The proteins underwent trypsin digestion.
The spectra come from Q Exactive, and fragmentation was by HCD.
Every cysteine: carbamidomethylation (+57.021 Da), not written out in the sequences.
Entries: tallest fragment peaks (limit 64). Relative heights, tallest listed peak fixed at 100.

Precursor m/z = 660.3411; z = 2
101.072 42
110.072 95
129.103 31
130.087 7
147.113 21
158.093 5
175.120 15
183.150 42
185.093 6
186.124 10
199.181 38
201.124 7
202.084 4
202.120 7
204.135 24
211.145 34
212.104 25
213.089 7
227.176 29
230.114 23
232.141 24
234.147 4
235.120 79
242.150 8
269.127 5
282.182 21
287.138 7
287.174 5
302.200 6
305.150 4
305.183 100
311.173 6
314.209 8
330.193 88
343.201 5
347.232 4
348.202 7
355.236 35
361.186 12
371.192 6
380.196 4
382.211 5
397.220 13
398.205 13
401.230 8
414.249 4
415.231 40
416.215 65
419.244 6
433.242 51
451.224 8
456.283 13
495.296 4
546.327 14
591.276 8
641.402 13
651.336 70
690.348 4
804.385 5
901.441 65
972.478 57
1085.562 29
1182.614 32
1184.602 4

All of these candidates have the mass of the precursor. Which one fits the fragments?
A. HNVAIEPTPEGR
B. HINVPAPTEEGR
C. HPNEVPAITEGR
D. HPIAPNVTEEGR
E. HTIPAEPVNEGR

It's D: HPIAPNVTEEGR.

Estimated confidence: confident, 99%
Peak assignments: {"110.072": "imm. H", "158.093": "y1-NH3", "175.120": "y1", "183.150": "internal PI-CO", "201.124": "internal VT", "211.145": "internal PI", "212.104": "internal PN", "232.141": "y2", "235.120": "b2", "282.182": "internal PIA", "311.173": "internal PNV", "330.193": "b3-H2O", "348.202": "b3", "361.186": "y3", "382.211": "internal APNV", "401.230": "b4-H2O", "419.244": "b4", "451.224": "y8^2", "591.276": "y5", "651.336": "parent-H2O^2", "690.348": "y6", "804.385": "y7", "901.441": "y8", "972.478": "y9", "1085.562": "y10", "1182.614": "y11"}